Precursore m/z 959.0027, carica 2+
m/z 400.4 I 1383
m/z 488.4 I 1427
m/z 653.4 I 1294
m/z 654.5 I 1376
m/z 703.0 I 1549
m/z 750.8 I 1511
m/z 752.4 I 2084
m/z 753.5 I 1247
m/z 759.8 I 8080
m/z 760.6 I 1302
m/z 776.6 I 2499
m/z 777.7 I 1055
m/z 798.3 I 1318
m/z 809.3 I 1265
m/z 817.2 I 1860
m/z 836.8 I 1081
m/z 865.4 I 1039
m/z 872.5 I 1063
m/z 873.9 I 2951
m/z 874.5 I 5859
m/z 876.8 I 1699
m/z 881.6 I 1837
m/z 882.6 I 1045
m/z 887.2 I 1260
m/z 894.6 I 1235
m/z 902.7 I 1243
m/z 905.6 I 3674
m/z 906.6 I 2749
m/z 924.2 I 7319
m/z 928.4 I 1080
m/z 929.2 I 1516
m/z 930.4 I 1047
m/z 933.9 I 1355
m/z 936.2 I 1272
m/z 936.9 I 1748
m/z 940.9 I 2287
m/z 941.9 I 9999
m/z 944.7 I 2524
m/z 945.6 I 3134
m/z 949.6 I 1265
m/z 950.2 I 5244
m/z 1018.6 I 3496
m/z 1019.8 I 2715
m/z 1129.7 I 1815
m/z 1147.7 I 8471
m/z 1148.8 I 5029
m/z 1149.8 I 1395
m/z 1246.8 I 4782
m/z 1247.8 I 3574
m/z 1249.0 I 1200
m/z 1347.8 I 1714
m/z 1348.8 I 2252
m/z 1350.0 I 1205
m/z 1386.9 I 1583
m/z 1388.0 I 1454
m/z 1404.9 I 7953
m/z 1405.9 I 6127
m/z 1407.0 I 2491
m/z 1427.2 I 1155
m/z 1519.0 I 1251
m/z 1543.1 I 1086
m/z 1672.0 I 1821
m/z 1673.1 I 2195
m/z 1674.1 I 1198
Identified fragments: 488.4 y4+; 776.6 y6+ +C(+57.02)K; 905.6 y7+ +E; 1018.6 y8+ +I; 1147.7 y9+ +E; 1246.8 y10+ +V; 1347.8 y11+ +T; 1404.9 y12+ +G; 703.0 y12++; 759.8 y13++ +L; 817.2 y14++ +D; 400.4 b4+; 1672.0 b15+; 1129.7 y9-H2O+; 653.4 b7-H2O+; 654.5 b7-NH3+; 881.6 b9-H2O+; 950.2 prec-H2O++; 777.7 y6+ isotope; 882.6 b9-H2O+ isotope; 1148.8 y9+ isotope; 1247.8 y10+ isotope; 1405.9 y12+ isotope; 1673.1 b15+ isotope
Candidate: AVNDLGTVEIEC(+57.02)KLEVK - 99%
Modified residues: carbamidomethylation on C12
Backbone bonds with an ion: 11 of 16
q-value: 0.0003
Source protein: Myosin-binding protein C, slow-type (Mybpc1, A0A571BEN1)
Precursor neutral mass: 1915.991 Da

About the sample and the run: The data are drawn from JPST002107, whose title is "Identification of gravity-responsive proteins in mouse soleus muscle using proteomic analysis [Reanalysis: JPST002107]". The sample was obtained from Mus musculus. Proteins were digested with trypsin. Instrument and fragmentation method: LTQ Orbitrap Elite, CID. Expect fragment mass errors of up to 0.5 m/z.